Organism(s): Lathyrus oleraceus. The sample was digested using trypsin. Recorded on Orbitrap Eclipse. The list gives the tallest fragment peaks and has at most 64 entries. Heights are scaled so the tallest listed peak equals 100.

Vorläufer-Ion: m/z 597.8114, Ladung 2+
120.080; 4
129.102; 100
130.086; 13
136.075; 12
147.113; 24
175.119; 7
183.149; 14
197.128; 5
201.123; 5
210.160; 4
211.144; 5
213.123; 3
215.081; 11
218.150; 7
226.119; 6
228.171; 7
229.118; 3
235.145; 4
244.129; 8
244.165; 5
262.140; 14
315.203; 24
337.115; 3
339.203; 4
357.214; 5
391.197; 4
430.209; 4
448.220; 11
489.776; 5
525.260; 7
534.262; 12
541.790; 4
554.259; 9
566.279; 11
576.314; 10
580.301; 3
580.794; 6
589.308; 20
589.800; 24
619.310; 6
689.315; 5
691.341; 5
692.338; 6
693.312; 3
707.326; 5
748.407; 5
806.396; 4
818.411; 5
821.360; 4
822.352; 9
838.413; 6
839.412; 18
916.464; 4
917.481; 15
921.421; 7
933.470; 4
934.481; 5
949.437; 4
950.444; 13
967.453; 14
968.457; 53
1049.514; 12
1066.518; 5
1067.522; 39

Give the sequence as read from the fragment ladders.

Converting the precursor at m/z 597.8114 (2+) to neutral mass gives 1193.608 Da.

For the y series, read from the C-terminus and start from water plus a proton (19.018):
y1 147.113: +128.095 = K
y2 262.140: +115.027 = D
y3 448.220: +186.080 = W
y4 576.314: +128.094 = K
y5 691.341: +115.027 = D
y6 838.413: +147.072 = F
y7 967.453: +129.040 = E
y8 1066.518: +99.065 = V
Last y ion to whole peptide (MH+): 128.10 = K

For the b series, read from the N-terminus and start from a proton (1.007):
b2 228.171: +227.164 = a mass that would fit K + V
b3 357.214: +129.043 = E
b5 619.310: +262.096 = a mass that would fit D + F, or M + M

So the match is KVEFDKWDK, and its mass works out to 1193.608 Da.

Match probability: 0.99
Ion assignments: [(120.080, "imm(F)"), (129.102, "y1-H2O"), (130.086, "y1-NH3"), (147.113, "y1"), (210.160, "b2-H2O"), (211.144, "b2-NH3"), (228.171, "b2"), (244.129, "y2-H2O"), (262.140, "y2"), (339.203, "b3-H2O"), (357.214, "b3"), (391.197, "FDK internal"), (430.209, "y3-H2O"), (448.220, "y3"), (576.314, "y4"), (619.310, "b5"), (691.341, "y5"), (838.413, "y6"), (916.464, "b7-NH3"), (949.437, "y7-H2O"), (967.453, "y7"), (1066.518, "y8")]